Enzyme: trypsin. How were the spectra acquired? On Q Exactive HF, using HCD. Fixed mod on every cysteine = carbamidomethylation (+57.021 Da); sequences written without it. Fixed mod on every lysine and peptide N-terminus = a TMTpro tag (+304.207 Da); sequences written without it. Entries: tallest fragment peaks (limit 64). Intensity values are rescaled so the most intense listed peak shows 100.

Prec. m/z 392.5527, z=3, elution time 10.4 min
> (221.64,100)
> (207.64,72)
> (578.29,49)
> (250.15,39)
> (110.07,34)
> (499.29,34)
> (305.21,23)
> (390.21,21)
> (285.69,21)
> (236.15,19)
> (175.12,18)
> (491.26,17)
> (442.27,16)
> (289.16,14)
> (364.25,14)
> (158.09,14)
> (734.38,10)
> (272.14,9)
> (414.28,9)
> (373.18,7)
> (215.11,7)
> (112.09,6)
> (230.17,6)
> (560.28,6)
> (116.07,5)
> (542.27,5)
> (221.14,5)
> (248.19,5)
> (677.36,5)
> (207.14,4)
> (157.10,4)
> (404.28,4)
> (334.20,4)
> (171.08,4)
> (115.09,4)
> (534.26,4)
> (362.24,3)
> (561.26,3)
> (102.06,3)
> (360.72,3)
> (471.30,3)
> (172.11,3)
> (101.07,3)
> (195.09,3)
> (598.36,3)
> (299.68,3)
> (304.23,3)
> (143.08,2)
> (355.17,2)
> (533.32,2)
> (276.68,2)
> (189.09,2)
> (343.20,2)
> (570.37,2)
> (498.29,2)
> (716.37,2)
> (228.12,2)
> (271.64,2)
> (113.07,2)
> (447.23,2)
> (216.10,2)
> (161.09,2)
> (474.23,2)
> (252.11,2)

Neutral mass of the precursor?
Computed: 1174.636 Da. Method: (m/z − 1.00728) × 3.

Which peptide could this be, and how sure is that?
HGVSTTGGR
ID confidence: 0.99

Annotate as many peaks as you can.
110.07 imm. H
112.09 imm. R-17
157.10 internal-GV
158.09 y1-17
161.09 internal-ST-28
171.08 internal-ST-18
175.12 y1
189.09 internal-ST
215.11 y2-17
216.10 internal-TGG
221.64 b1(2+)
250.15 b2(2+)
272.14 y3-17
289.16 y3
299.68 b3(2+)
305.21 cleaved tag
334.20 b4-18(2+)
343.20 b4(2+)
373.18 y4-17
390.21 y4
414.28 a1
442.27 b1
471.30 a2
474.23 y5-17
491.26 y5
499.29 b2
560.28 y6-18
561.26 y6-17
570.37 a3
578.29 y6
598.36 b3
677.36 y7
716.37 y8-18
734.38 y8

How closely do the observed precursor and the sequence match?
The error is -1.4 ppm relative to the theoretical m/z of 392.5533.

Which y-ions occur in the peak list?
y1, y3, y4, y5, y6, y7 and y8.